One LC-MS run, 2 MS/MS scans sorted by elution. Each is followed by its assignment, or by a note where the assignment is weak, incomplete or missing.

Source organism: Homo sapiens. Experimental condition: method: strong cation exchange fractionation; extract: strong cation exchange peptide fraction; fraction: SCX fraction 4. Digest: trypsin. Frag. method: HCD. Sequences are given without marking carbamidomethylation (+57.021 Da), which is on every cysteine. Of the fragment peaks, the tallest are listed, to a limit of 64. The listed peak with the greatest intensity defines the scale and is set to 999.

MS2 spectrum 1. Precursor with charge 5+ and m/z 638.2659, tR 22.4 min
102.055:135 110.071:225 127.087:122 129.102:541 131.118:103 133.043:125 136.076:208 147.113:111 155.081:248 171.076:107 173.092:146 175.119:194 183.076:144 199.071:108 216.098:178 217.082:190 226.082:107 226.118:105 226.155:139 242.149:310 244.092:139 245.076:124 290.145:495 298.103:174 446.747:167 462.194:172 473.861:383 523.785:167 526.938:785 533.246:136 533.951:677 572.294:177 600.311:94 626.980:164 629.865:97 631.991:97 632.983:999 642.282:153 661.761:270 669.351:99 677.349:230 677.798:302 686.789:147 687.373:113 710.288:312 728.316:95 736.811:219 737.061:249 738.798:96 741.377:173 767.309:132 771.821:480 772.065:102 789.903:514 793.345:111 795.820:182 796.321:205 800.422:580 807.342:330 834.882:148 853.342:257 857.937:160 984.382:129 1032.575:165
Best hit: NECN[+0.9840]QCKAPKPDGPGGGPGGSHMGGNYGDDR
Match confidence: 40%
Could also be: NECNQ[+0.9840]CKAPKPDGPGGGPGGSHMGGNYGDDR 25%; N[+0.9840]ECNQCKAPKPDGPGGGPGGSHMGGNYGDDR 20%
These differ only in where the modification sits.
Fragment assignments, assuming the first:
- y1, 175.12
- y2, 290.15
- y4, 462.19
- y7, 796.32
- y8, 853.34
- y9, 984.38
- y13 2+, 661.76
- y14 2+, 710.29
- y14 3+, 473.86
- y15 2+, 738.80
- y16 2+, 767.31
- y17 2+, 795.82
- b2, 244.09
- b2-H2O, 226.08
- a2, 216.10
- immonium E, 102.06
- immonium H, 110.07
- immonium C(cam), 133.04
- immonium Y, 136.08

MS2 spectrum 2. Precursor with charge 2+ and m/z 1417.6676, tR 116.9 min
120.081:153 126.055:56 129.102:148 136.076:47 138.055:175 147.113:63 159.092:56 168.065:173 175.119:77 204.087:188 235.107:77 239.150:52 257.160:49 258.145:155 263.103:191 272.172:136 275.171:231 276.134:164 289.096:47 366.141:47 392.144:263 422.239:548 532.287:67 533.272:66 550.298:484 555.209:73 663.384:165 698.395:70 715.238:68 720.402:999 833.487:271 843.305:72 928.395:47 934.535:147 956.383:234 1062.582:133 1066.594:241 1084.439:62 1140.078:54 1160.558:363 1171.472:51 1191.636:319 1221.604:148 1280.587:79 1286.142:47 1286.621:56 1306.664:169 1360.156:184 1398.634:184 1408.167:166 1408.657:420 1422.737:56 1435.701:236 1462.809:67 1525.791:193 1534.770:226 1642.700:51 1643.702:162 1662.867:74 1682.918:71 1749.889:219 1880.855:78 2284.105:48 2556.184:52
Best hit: DFEYCQLQSKVEDEQTLGLQFQK selected as M+1
Match confidence: 90%
Could also be: none in contention
Explained intensity: 73%
Fragment assignments:
- y1, 147.11
- y2, 275.17
- y3, 422.24
- y4, 550.30
- y5, 663.38
- y6, 720.40
- y7, 833.49
- y8, 934.54
- y10, 1191.64
- y11, 1306.66
- y12, 1435.70
- y13, 1534.77
- y14, 1662.87
- y15, 1749.89
- y19 2+, 1140.08
- y20 2+, 1221.60
- b2, 263.10
- b3, 392.14
- b4, 555.21
- b5, 715.24
- b6, 843.31
- b7, 956.38
- b8, 1084.44
- b9, 1171.47
- b11, 1398.63
- b13, 1642.70
- y1-H2O, 129.10
- y2-H2O, 257.16
- y2-NH3, 258.15
- y4-H2O, 532.29
- y4-NH3, 533.27
- a2, 235.11
- prec-H2O 2+, 1408.17
- prec-NH3 2+, 1408.66
- int(QF), 276.13
- int(CQ), 289.10
- immonium F, 120.08
- immonium Y, 136.08
- b13 13C, 1643.70